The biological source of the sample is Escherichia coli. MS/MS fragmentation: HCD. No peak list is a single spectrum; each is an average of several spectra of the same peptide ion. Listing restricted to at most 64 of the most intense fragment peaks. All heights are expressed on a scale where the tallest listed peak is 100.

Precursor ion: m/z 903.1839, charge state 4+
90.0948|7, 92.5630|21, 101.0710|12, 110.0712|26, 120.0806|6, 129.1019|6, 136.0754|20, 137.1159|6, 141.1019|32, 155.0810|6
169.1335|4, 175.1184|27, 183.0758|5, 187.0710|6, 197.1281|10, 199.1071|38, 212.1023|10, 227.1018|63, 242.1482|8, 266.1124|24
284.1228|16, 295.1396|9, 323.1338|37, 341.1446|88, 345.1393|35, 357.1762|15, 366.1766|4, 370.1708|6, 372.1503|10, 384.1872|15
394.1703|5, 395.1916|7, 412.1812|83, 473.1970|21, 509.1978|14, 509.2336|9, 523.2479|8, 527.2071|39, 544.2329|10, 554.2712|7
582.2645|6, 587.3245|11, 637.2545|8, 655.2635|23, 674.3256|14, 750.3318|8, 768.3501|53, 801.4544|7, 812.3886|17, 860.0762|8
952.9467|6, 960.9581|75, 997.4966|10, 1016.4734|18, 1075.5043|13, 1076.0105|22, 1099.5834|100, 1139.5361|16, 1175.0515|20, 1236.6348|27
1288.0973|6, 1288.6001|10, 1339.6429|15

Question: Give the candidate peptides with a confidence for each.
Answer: Q[Gln->pyro-Glu]ATGADQLVPAPEAGATQPAEFHCHPSNTINALNR, probability 99%

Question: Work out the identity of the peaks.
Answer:
1099.58  y10+
341.14  b4+
412.18  b5+
960.96  y17++
227.10  internal-PE
768.35  b8+
527.21  b6+
199.11  internal-PE-CO
323.13  b4-H2O+
345.14  internal-TGAD
1236.63  y11+
175.12  y1+
110.07  immonium H
266.11  b3-H2O+
655.26  b7+
1076.01  y19++ 13C
1175.05  y22++
1016.47  y18-NH3++
812.39  y14++
1139.54  y21++
284.12  b3+
357.18  internal-DQL
384.19  a5+
1339.64  y12+
509.20  b6-H2O+
1075.50  y19++
101.07  immonium Q
587.32  y5+
372.15  internal-GADQ
197.13  internal-VP
1288.60  y24++ 13C
242.15  internal-QL
637.25  b7-H2O+
523.25  internal-PAPEAG
750.33  b8-H2O+
395.19  internal-PAPE
801.45  y7+
187.07  internal-AD
120.08  immonium F
155.08  a2+
582.26  internal-PAEFH
1288.10  y24++
183.08  b2+
394.17  b5-H2O+
169.13  internal-VP-CO

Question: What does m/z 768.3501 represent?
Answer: The signal at m/z 768.3501 corresponds to b8+, namely the first 8 residues (QATGADQL), charge 1+.

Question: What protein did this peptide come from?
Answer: Low-affinity inorganic phosphate transporter PitA (pitA, P0AFJ7), residues 283 to 317.

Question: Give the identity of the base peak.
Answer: What appears at m/z 1099.5834 is y10+, namely the last 10 residues (PSNTINALNR), charge 1+.